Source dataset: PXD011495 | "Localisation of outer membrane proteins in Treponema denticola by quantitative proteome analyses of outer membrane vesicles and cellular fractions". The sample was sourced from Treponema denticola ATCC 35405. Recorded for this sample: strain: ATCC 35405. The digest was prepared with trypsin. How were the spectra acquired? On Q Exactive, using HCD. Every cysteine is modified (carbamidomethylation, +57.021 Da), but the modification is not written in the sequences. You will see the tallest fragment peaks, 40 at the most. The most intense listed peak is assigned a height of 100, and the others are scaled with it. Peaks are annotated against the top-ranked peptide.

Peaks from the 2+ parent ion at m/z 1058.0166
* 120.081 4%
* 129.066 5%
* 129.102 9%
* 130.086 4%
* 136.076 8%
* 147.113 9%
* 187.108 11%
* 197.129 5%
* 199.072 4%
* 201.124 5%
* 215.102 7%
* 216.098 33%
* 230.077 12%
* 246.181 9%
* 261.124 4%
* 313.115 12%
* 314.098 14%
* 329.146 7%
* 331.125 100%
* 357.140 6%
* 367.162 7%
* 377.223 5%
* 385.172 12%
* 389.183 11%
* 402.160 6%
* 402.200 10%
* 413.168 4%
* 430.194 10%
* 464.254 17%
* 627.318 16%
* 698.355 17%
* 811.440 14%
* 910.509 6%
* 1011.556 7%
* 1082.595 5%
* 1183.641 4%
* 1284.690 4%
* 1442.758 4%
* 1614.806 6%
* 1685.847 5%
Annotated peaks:
ion	m/z
AG internal	129.066
y(1)-H2O+	129.102
y(1)-NH3+	130.086
Y immonium	136.076
y(1)+	147.113
DV-CO internal	187.108
b(2)-NH3+	199.072
TV internal	201.124
DV internal	215.102
b(2)+	216.098
ND internal	230.077
y(2)+	246.181
b(3)-H2O+	313.115
b(3)-NH3+	314.098
NDV internal	329.146
b(3)+	331.125
y(3)+	377.223
a(4)+	402.200
b(4)-NH3+	413.168
b(4)+	430.194
y(4)+	464.254
y(5)+	627.318
y(6)+	698.355
y(7)+	811.440
y(8)+	910.509
y(9)+	1011.556
y(10)+	1082.595
y(11)+	1183.641
y(12)+	1284.690
y(14)+	1442.758
y(16)+	1614.806
y(17)+	1685.847
Leading candidate: TNDVAGDGTTTATVLAYSMVK [0.99]
Mods: none
Mass error: -0.7 ppm
Backbone bonds with an ion: 17 of 20
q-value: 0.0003
Protein match: Chaperonin GroEL (groEL, Q73NH7)
Position in protein: 80-100
Neutral mass: 2114.019 Da
Residues the ladder does not order: T1-N2, G6-D7, G8-T9